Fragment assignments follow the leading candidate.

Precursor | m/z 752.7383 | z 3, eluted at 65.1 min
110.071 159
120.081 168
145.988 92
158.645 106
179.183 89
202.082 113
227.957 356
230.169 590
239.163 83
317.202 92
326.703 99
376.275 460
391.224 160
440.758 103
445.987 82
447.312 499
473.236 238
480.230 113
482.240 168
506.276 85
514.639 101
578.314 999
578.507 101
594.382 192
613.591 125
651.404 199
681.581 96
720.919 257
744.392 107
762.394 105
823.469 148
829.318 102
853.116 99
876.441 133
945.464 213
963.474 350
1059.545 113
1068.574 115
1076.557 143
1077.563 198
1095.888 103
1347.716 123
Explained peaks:
- 120.08: imm(F)
- 202.08: int(SN)
- 230.17: intact tag
- 376.28: y1+
- 447.31: y2+
- 578.31: b3+
- 594.38: y3+
- 651.40: y4+
- 744.39: b5-H2O+
- 762.39: b5+
- 876.44: b6+
- 945.46: b7-H2O+
- 963.47: b7+
- 1076.56: b8+
- 1347.72: b11+
Proposed sequence: [+229.1629]-YGQPSNSILASSGNGFAK[+229.1629]
Estimated confidence: very high, 99%
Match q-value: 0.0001
Organism: Drosophila melanogaster
Neutral mass: 2255.193 Da
Order not fixed by the main ion series: Y1-Q3, P4-S5, L9-S11, S12-N14

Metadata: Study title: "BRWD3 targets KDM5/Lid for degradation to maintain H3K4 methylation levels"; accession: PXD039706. Origin (species): Drosophila melanogaster. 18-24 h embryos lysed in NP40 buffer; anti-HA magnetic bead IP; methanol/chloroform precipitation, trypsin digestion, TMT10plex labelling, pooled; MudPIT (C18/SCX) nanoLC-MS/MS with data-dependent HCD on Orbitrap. Conditions of this sample: material: embryos; time: 18-24 h after egg laying; extract: anti-HA immunoprecipitation; mixed conditions: BRWD3-HA IP and Oregon-R control IP, 3 replicates each. Protein cleavage by trypsin. Which instrument and fragmentation? Orbitrap Fusion and HCD.